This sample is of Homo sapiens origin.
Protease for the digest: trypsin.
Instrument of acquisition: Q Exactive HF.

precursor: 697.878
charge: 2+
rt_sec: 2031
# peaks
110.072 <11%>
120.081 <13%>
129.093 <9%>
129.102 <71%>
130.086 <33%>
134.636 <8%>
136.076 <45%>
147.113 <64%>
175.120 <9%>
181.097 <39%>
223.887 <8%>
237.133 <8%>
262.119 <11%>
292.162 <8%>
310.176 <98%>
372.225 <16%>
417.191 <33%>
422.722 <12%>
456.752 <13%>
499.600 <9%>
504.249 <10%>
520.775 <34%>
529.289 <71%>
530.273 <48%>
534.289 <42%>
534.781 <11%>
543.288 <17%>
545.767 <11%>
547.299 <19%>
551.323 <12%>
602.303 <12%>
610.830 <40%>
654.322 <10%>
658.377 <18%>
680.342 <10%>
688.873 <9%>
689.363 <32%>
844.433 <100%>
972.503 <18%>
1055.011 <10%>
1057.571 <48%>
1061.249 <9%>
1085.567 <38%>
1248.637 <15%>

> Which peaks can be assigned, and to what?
[(129.102, "y1-H2O"), (130.086, "y1-NH3"), (136.076, "imm Y"), (147.113, "y1"), (310.176, "y2"), (417.191, "b3"), (422.722, "b7++"), (530.273, "b4"), (534.289, "y4-NH3"), (534.781, "b9-NH3++"), (543.288, "b9++"), (551.323, "y4"), (610.830, "y10-H2O++"), (658.377, "b5"), (688.873, "precursor-H2O++"), (689.363, "precursor-NH3++"), (844.433, "b7"), (972.503, "b8"), (1085.567, "b9"), (1248.637, "b10")]

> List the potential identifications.
RMELKADQLYK
Estimated confidence: confident, 99%

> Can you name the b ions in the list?
b3, b4, b5, b7, b8, b9 and b10.

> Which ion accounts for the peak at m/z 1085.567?
Peak at m/z 1085.567, assigned b9: the first 9 residues (RMELKADQL), charge 1+.